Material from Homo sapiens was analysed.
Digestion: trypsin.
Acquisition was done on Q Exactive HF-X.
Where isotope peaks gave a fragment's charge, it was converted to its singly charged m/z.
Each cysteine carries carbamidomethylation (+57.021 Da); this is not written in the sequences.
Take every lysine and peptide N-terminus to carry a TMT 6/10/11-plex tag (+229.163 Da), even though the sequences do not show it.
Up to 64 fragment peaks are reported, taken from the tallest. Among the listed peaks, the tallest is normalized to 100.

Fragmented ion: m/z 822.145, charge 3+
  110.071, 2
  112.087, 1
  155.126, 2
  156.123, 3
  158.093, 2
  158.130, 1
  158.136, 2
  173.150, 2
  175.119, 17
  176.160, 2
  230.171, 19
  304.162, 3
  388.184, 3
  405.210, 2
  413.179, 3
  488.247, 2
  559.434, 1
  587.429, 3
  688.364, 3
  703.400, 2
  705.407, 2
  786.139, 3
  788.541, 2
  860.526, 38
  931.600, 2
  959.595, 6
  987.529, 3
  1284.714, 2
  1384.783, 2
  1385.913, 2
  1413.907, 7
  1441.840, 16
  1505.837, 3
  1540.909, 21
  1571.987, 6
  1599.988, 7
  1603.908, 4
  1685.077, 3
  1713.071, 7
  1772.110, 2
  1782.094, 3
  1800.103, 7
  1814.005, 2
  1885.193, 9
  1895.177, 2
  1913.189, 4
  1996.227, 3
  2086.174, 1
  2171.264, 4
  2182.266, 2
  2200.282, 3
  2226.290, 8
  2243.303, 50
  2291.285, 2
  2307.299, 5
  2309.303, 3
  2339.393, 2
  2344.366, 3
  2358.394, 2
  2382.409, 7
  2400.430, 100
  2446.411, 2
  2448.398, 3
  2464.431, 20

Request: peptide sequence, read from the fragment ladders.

Precursor at m/z 822.145 and 3+, hence neutral mass 2463.413 Da.

Series: y; read from: C-terminus; start: water plus a proton (19.018):
y1 175.119: +156.101 = R
y2 304.162: +129.043 = E
y3 405.210: +101.048 = T
y? 1505.837: +1100.627 = residues not identified by this step
Remainder from the last y ion to MH+: 958.58 = residues not identified by this step

b ions read from the N-terminal end; the starting point is a proton (1.007):
b1 587.429: +586.422 = K(+229.16) with the terminal +229.16
b? 860.526: +273.097 = possibly C(+57.02) + L/I, or S + W (order not shown)
b? 959.595: +99.069 = V
b? 1413.907: +454.312 = possibly K(+229.16) + P (order not shown)
b? 1599.988: +186.081 = W
b? 1713.071: +113.083 = L/I
b? 1800.103: +87.032 = S
b? 1913.189: +113.086 = L/I

Given the precursor mass, the b ion at 1913.189 and the y ion at 405.210 break bonds that are 147.03 apart: M(+15.99)

So far the sequence reads K[273.097]V[454.312]WLSLM(+15.99)TER, with masses in place of the unread parts. L is written for L/I.

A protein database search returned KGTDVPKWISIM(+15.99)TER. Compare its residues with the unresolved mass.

- GTD: calculated 273.096, observed 273.097
- PK(+229.16): calculated 454.311, observed 454.312
The peptide's calculated mass is 2463.413 Da.

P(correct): 99%
Labelled peaks:
| m/z | ion |
|---|---|
| 112.087 | imm. R-NH3 |
| 158.093 | y1-NH3 |
| 175.119 | y1 |
| 230.171 | cleaved tag |
| 304.162 | y2 |
| 388.184 | y3-NH3 |
| 405.210 | y3 |
| 488.247 | y4-CH4SO |
| 559.434 | a1 |
| 587.429 | b1 |
| 688.364 | y6-CH4SO |
| 860.526 | b4 |
| 931.600 | a5 |
| 959.595 | b5 |
| 987.529 | y8-CH4SO |
| 1385.913 | a7 |
| 1413.907 | b7 |
| 1441.840 | y10-CH4SO |
| 1505.837 | y10 |
| 1540.909 | y11-CH4SO |
| 1571.987 | a8 |
| 1599.988 | b8 |
| 1685.077 | a9 |
| 1713.071 | b9 |
| 1772.110 | a10 |
| 1782.094 | b10-H2O |
| 1800.103 | b10 |
| 1814.005 | y14-CH4SO |
| 1885.193 | a11 |
| 1895.177 | b11-H2O |
| 1913.189 | b11 |
| 1996.227 | b12-CH4SO |
| 2464.431 | precursor |